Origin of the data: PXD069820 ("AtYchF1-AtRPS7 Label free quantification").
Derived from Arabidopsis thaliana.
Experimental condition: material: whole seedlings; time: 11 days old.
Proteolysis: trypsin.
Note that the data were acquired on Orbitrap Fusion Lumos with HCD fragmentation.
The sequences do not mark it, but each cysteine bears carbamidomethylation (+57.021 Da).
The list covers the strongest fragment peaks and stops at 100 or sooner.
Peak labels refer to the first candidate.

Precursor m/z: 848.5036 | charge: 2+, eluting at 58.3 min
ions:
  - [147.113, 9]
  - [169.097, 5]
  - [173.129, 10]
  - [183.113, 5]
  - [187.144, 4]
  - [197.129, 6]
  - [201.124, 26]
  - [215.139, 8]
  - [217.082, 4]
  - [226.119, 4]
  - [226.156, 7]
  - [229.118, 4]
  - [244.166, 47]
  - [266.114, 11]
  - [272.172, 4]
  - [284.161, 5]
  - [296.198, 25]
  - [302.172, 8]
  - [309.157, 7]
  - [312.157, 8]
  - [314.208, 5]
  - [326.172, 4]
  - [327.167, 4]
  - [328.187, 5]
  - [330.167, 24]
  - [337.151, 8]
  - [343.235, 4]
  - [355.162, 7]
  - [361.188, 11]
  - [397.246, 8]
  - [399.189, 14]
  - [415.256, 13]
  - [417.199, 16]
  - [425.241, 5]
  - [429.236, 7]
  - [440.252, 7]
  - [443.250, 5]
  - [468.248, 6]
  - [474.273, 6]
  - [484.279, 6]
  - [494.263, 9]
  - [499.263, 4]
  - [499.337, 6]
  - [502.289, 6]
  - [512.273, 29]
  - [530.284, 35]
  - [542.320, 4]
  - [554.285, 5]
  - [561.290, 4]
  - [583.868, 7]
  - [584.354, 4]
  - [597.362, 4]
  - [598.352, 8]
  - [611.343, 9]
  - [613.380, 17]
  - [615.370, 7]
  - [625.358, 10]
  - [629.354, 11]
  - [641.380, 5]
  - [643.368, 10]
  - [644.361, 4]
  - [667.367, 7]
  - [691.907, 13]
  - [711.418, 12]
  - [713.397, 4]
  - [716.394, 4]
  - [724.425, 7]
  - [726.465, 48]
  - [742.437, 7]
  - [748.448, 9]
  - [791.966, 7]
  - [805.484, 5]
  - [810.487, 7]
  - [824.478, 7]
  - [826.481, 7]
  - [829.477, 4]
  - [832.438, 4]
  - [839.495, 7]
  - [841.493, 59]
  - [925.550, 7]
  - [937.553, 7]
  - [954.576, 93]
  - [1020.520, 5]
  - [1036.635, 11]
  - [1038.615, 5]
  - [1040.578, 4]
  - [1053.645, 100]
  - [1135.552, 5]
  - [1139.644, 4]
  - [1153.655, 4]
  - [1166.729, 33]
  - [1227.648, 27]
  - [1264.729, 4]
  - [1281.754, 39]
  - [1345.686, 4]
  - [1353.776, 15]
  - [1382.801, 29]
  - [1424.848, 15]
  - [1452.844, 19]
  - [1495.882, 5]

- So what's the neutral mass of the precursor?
  It is 1694.993 Da, since (m/z − 1.00728) × 2 gives that value.

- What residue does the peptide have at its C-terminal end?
  That is lysine (K).

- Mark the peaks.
  147.113 y1 +K
244.166 y2 +P
343.235 y3 +V
499.337 y4 +R
613.380 y5 +N
726.465 y6 +I
841.493 y7 +D
954.576 y8 +I
1053.645 y9 +V
1166.729 y10 +I
583.868 y10++
1281.754 y11 +D
641.380 y11++
1382.801 y12 +T
691.907 y12++
1495.882 y13 +L
748.448 y13++
791.966 y14++ +S
201.124 b2 +LS
314.208 b3 +L
415.256 b4 +T
530.284 b5 +D
643.368 b6 +I
742.437 b7 +V
1353.776 b12
1452.844 b13 +V
226.156 y2-H2O
937.553 y8-NH3
1264.729 y11-NH3
183.113 b2-H2O
296.198 b3-H2O
397.246 b4-H2O
512.273 b5-H2O
625.358 b6-H2O
724.425 b7-H2O
173.129 a2
502.289 a5
615.370 a6
1424.848 a13
839.495 prec-H2O++
187.144 LT-CO internal
197.129 VP internal
215.139 LT internal
217.082 TD internal
229.118 DI internal
284.161 SLT-H2O internal
302.172 SLT internal
312.157 LTD-H2O internal
328.187 DIV internal
330.167 LTD internal
417.199 SLTD internal
429.236 TDIV internal
443.250 LTDI internal
499.263 DINR internal

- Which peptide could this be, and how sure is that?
  LSLTDIVIDINRVPK (99%)
Another precursor seems to contribute: EGPALPVLDEIVADEK, charge 2, m/z 847.95; its peaks: b4 355.162, b5 468.248, y5 561.290, y11 1227.648